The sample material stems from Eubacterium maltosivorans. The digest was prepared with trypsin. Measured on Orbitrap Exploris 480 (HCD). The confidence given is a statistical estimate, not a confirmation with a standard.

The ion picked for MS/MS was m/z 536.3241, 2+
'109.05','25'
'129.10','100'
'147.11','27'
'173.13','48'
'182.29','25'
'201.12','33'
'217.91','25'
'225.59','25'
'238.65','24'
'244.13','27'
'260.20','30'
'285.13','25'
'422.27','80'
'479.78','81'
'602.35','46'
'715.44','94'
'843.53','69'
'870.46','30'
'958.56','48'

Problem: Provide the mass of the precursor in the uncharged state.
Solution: First m/z − 1.00728, then × 2: 1070.634 Da.

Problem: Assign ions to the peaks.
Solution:
m/z 129.10: y(1)-H2O
m/z 715.44: y(6)
m/z 479.78: y(8)++
m/z 422.27: y(7)++
m/z 843.53: y(7)
m/z 958.56: y(8)
m/z 602.35: y(5)
m/z 201.12: a(2)
m/z 260.20: y(2)
m/z 147.11: y(1)
m/z 244.13: int DK

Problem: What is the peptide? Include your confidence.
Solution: IDKINEVLK
Estimated probability: 0.99

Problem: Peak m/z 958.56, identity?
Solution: The ion y(8) accounts for m/z 958.56: the last 8 residues (DKINEVLK), charge 1+.

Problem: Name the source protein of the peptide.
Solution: GGGtGRT protein (CPZ25_016665, A0A4V1GMD3), residues 11 to 19.